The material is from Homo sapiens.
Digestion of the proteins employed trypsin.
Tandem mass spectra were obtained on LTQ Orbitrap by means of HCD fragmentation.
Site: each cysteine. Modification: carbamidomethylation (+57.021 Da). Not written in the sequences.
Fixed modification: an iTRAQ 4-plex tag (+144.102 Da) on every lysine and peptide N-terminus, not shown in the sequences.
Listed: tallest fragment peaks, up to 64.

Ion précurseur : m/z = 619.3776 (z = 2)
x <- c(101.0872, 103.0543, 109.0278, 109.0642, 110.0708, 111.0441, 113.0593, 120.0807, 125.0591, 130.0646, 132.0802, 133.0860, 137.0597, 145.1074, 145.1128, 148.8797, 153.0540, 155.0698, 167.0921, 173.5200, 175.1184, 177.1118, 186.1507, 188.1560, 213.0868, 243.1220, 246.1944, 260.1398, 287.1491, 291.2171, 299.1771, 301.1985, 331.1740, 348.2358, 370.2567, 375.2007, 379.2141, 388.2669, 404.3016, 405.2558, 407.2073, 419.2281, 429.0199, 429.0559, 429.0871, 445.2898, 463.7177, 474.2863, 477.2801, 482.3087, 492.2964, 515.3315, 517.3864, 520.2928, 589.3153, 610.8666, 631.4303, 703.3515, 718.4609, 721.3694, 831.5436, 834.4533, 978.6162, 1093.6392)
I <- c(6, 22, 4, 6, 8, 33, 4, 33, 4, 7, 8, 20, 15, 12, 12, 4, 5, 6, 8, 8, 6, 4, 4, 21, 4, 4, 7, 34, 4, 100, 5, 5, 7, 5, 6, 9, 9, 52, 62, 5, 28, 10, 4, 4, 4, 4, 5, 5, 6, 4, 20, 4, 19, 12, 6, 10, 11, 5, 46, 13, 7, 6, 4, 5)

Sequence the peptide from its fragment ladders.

The neutral mass is 1236.741 Da for the 2+ precursor at m/z 619.3776.

y series from the C-terminal end, starting value H2O + H+ (19.018):
y1 291.2171: +272.1993 = K(+144.10)
y2 404.3016: +113.0845 = L/I
y3 517.3864: +113.0848 = L/I
y4 631.4303: +114.0439 = N
y5 718.4609: +87.0306 = S
y6 831.5436: +113.0827 = L/I
y7 978.6162: +147.0726 = F
From: last y ion; to: whole peptide (MH+); difference: 259.13 = D with the terminal +144.10

The b-ion series, read from the N-terminus, with a start of 1.007 (one proton):
b1 260.1398: +259.1325 = D with the terminal +144.10
b2 407.2073: +147.0675 = F
b3 520.2928: +113.0855 = L/I
b5 721.3694: +201.0766 = tentatively N + S, order unknown
b6 834.4533: +113.0839 = L/I
Mass difference, last b ion to MH+ minus H2O: 385.28 = tentatively K(+144.10) + L/I, order unknown

Record: peptide DFISNLLK, matched; mass 1236.732 Da, calculated. The masses do not tell L from I, so that choice is not read from the ladders.

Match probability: 99%
Peak labels:
291.2171  y1
404.3016  y2
517.3864  y3
631.4303  y4
718.4609  y5
831.5436  y6
978.6162  y7
260.1398  b1
407.2073  b2
520.2928  b3
721.3694  b5
834.4533  b6
589.3153  b4-H2O
703.3515  b5-H2O
379.2141  a2
492.2964  a3
610.8666  prec-NH3^2
120.0807  immonium F